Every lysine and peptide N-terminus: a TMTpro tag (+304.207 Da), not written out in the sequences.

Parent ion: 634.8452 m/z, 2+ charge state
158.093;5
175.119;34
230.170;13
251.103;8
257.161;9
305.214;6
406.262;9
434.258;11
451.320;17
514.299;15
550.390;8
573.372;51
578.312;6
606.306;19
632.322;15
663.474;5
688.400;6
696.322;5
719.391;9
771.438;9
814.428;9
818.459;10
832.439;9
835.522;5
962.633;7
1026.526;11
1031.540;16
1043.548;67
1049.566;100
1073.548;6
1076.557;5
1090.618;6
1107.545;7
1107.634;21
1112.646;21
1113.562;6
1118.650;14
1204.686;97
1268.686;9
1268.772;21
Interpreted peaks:
175.119  y1 +R
573.372  y5
688.400  y6 +D
434.258  b1 +E
696.322  b3 +M[Oxidation]D
158.093  y1-NH3
257.161  y2-NH3
771.438  y7-CH4SO
632.322  b3-CH4SO
832.439  b5-CH4SO
1076.557  b7-H2O
406.262  a1
1268.686  parent
305.214  cleaved tag
Potential peptides:
* EM[Oxidation]DLSVVR, firm
Mods: oxidation on M2
Elemental formula: C47[13C]7H94N12[15N]2O18S
Monoisotopic mass: 1267.6767 Da
Intensity explained: 26%
Backbone bonds with an ion: 4 of 7
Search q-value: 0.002
From protein: Nuclear factor NF-kappa-B p105 subunit (NFKB1, P19838)
Precursor neutral mass: 1267.676 Da
Stretches of unproven order: L4-V7

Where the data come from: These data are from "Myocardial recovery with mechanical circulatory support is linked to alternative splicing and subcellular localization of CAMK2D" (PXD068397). The sample material stems from Homo sapiens. The study seeks molecular signatures of myocardial recovery (reverse remodeling) after left ventricular assist device support in heart failure. Paired pre- and post-LVAD myocardial samples from responders and non-responders, plus non-failing control hearts, were profiled by RNA-seq and TMT proteomics and phosphoproteomics, with follow-up in rodent cardiomyocytes and engineered heart tissues. Proteolytic enzyme: trypsin. Mass spectrometer used: Q Exactive HF-X. Fragments with a clear isotope pattern were recalculated as singly charged ions.